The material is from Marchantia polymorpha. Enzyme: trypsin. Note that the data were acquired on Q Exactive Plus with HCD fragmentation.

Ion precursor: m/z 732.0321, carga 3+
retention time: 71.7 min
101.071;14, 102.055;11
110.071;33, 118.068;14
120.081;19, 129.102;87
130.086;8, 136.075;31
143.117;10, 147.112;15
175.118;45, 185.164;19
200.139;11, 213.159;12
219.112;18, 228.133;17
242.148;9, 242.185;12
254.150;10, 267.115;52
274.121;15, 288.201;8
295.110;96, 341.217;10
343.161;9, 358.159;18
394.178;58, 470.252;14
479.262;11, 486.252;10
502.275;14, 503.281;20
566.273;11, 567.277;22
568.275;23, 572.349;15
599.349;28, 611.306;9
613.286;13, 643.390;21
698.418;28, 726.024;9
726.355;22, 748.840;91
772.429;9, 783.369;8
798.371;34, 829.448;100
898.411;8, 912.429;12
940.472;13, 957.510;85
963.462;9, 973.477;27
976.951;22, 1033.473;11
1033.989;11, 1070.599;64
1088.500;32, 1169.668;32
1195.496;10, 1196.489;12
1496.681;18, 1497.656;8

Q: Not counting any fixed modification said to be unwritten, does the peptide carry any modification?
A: Yes, it carries deamidation on N11 and carbamidomethylation on C12.

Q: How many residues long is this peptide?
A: Number of residues: 19.

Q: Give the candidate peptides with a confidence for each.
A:
  KLEDIVPSSHN[+0.9840]C[+57.0215]DVPEVVR (prob. 99%)

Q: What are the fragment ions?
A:
102.055  imm(E)
110.071  imm(H)
175.118  y1+
242.185  b2+
358.159  LED internal
486.252  b4+
599.349  b5+
611.306  b11++
613.286  y10++
698.418  b6+
726.024  p-H2O+++
726.355  p-NH3+++
748.840  b13++
798.371  b14++
912.429  y16++
973.477  y8+
976.951  y17++
1088.500  y9+
1496.681  b13+

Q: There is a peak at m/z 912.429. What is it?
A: m/z 912.429 is labelled y16++, which refers to the last 16 residues (DIVPSSHNCDVPEVVR), charge 2+.

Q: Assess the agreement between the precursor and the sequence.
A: Error in ppm: +0.4 (calculated m/z 732.0318).

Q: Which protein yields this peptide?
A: Translation initiation factor 5A C-terminal domain-containing protein (AXG93_2402s1310, A0A176VUV1), residues 242 to 260 (not unique: other genes encoding it, 1).

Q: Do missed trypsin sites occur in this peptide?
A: The number of missed sites is 1: after K1.